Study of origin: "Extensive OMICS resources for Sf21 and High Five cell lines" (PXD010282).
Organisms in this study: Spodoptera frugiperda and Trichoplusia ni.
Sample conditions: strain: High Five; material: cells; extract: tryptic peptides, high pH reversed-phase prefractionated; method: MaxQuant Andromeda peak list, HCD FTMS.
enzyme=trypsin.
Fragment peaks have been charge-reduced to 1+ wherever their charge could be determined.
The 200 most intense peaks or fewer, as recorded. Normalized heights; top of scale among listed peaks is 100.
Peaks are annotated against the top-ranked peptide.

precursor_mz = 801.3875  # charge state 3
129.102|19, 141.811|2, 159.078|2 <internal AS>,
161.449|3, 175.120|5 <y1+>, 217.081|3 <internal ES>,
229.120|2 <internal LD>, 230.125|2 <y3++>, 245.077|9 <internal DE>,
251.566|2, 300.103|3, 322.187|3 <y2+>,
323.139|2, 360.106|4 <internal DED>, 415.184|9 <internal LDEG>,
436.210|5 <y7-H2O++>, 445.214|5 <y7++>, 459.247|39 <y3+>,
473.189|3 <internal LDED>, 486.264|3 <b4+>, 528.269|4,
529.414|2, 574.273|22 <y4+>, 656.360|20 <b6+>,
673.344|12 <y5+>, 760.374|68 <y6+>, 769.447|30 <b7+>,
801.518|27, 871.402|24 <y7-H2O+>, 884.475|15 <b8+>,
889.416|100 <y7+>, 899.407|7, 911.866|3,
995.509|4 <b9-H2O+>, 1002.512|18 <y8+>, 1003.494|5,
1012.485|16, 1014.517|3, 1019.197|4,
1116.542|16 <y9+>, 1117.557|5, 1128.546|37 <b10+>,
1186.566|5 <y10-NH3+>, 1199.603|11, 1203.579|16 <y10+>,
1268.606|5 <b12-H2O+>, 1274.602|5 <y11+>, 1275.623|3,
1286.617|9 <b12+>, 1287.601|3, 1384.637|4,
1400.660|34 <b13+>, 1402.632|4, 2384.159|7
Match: KLDEGLLDEDASNIESVDHFR
Posterior probability: 99%
Formula: C102H160N28O39; Calculated monoisotopic mass: 2401.1397 Da; Precursor mass error: +0.4 ppm; Bond coverage: 15 of 20; Taxon: Trichoplusia ni; Measured neutral mass: 2401.141 Da; Stretches of unproven order: K1-E4, G5-L6, E9-D10